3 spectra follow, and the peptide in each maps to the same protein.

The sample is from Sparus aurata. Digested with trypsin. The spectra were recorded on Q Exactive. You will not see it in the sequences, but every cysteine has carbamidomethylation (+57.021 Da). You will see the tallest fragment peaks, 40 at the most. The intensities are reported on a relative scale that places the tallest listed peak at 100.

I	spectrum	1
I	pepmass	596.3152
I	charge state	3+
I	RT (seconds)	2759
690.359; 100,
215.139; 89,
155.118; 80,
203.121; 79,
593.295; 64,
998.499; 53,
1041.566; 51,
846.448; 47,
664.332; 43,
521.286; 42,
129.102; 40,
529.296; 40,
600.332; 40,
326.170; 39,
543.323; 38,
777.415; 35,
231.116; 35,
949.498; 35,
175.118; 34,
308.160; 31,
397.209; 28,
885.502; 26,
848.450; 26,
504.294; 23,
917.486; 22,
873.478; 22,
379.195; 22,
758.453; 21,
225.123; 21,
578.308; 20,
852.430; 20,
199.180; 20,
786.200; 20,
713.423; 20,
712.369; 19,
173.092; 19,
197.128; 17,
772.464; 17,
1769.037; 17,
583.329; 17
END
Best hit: IRNQAEASAGVGEVVMR (confidence 99%)
Peak identities: 175.118 (y1), 504.294 (y4), 583.329 (b5), 690.359 (y6), 712.369 (b6), 846.448 (y8), 852.430 (b8-H2O), 917.486 (y9), 998.499 (b10)

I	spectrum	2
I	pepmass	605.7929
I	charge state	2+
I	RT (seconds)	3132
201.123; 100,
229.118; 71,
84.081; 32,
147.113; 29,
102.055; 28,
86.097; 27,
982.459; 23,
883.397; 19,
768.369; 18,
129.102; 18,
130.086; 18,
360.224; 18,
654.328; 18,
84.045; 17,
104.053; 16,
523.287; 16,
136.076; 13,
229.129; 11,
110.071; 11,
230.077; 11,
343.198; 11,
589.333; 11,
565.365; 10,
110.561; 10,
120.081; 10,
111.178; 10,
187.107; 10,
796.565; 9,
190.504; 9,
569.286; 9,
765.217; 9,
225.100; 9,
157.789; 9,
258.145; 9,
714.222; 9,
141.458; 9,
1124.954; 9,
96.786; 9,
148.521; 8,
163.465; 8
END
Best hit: VEVDNMYNVK (confidence 99%)
Peak identities: 84.045 (immonium E-H2O), 84.081 (immonium K-NH3), 102.055 (immonium E), 104.053 (immonium M), 129.102 (y1-H2O), 130.086 (y1-NH3), 136.076 (immonium Y), 147.113 (y1), 201.123 (a2), 229.118 (b2), 230.077 (int(DN)), 343.198 (y3-NH3), 360.224 (y3), 523.287 (y4), 654.328 (y5), 768.369 (y6), 883.397 (y7), 982.459 (y8)

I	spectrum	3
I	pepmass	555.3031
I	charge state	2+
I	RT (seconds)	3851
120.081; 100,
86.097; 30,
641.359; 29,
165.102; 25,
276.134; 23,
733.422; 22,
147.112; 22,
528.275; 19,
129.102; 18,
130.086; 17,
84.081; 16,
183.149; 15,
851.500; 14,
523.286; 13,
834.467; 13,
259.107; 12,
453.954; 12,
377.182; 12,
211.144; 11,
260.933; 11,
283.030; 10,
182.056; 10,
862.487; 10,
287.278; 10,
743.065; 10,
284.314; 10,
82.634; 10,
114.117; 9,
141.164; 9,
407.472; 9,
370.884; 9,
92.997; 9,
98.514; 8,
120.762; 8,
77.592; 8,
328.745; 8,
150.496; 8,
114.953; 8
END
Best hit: FQTPIYNVK (confidence 99%)
Peak identities: 84.081 (immonium K-NH3), 86.097 (immonium L/I), 120.081 (immonium F), 129.102 (y1-H2O), 130.086 (y1-NH3), 147.112 (y1), 183.149 (int(PI-CO)), 211.144 (int(PI)), 259.107 (b2-NH3), 276.134 (b2), 377.182 (b3), 523.286 (y4), 733.422 (y6), 834.467 (y7)

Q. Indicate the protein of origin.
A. Vitellogenin domain-containing protein (apobb.1, A0A671W882).